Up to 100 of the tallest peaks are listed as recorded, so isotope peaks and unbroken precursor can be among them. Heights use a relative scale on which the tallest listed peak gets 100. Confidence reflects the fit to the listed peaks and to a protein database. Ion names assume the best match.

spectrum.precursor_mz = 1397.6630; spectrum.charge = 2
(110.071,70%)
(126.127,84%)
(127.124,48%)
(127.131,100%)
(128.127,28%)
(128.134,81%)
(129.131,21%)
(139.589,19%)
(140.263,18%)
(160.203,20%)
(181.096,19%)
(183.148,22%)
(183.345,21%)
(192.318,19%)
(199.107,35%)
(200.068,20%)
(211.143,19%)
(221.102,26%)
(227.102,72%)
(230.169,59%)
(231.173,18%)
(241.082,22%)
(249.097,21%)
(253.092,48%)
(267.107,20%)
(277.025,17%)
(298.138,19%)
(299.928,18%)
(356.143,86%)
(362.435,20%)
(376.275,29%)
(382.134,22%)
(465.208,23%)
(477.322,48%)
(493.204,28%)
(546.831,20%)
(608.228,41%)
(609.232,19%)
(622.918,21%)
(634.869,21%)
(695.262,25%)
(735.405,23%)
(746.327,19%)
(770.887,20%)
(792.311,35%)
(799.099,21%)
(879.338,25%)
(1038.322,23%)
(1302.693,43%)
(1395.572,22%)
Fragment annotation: 110.07 (H immonium) | 126.13 (tag reporter) | 127.12 (tag reporter) | 127.13 (tag reporter) | 128.13 (tag reporter) | 128.13 (tag reporter) | 129.13 (tag reporter) | 230.17 (intact tag) | 231.17 (intact tag iso1) | 298.14 (int APE) | 356.14 (int PEE) | 376.28 (y1) | 382.13 (int EHD) | 477.32 (y2) | 493.20 (int PEEH) | 608.23 (int PEEHD) | 609.23 (int PEEHD iso1) | 695.26 (int PEEHDS) | 735.41 (y4) | 792.31 (b7) | 879.34 (b8) | 1302.69 (y9)
Interpretation: [Acetyl]-AAPEEHDSPTEASQPIVEEEETK[TMT6plex] (0.90)
Mods: acetylation on the N-terminus and a TMT 6/10/11-plex tag on K23 | Elemental formula: C115[13C]4H185N28[15N]O48 | Error: +3.0 ppm | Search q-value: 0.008 | Source protein: Probable ATP-dependent RNA helicase DDX47 (DDX47, Q9H0S4) | Taxon: Homo sapiens | Precursor neutral mass: 2793.311 Da | Residues the ladder does not order: A1-D7, P9-Q14, P15-E19

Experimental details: The sample was prepared from Homo sapiens. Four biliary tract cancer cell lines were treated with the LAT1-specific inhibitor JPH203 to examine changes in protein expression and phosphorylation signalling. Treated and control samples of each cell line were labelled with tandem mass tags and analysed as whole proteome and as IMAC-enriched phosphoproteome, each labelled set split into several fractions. Experimental condition: strain: KKU-055; material: biliary tract cancer cells; extract: whole proteome. enzyme=trypsin. Mass spectrometer used: Q Exactive.